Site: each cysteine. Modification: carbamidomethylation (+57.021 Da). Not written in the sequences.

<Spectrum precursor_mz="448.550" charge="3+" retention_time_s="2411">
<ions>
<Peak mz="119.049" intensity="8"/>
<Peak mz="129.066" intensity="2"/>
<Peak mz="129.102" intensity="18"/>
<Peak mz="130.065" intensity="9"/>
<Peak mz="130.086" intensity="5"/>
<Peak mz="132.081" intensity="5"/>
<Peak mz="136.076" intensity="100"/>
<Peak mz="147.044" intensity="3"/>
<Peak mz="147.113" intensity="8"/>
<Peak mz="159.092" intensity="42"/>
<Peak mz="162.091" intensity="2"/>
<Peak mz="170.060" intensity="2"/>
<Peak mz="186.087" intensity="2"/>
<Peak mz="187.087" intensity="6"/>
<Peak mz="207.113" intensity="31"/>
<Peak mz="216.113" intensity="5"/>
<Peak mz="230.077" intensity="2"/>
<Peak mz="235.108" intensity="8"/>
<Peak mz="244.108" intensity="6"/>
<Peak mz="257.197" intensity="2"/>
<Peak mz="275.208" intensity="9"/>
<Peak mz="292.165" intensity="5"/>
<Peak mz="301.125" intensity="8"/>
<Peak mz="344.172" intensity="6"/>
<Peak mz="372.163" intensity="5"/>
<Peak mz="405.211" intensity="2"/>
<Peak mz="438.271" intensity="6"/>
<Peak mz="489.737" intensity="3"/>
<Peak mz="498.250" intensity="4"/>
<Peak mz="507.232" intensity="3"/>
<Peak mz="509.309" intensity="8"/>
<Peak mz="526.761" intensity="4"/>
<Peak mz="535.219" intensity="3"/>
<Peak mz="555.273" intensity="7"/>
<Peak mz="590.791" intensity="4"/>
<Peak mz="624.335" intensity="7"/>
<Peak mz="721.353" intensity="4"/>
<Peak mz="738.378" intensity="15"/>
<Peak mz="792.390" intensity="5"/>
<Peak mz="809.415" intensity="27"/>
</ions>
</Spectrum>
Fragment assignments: int AG 129.066, y1-18 129.102, y1-17 130.086, Y immonium 136.076, y1 147.113, W immonium 159.092, int AN 186.087, a2 207.113, int GW-28 216.113, int ND 230.077, b2 235.108, int GW 244.108, y2-18 257.197, y2 275.208, int YK 292.165, int WAN 372.163, y7^2+ 405.211, y3 438.271, y8-17^2+ 489.737, y8^2+ 498.250, y4 509.309, y9^2+ 526.761, y10^2+ 555.273, y11^2+ 590.791, y5 624.335, y6-17 721.353, y6 738.378, y7-17 792.390, y7 809.415
Possible identities:
* YAGGWANDAYKK | 99%
PTMs: none | Explained intensity: 86% | Cleavages seen: 11 of 11 | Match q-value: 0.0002 | Species: Segatella baroniae | Neutral mass: 1342.628 Da

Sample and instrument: This one is from Segatella baroniae B14. Recorded for this sample: strain: B14; material: cells; medium: M2-B. Peptides were produced with trypsin as the protease. Measured on Q Exactive HF (HCD).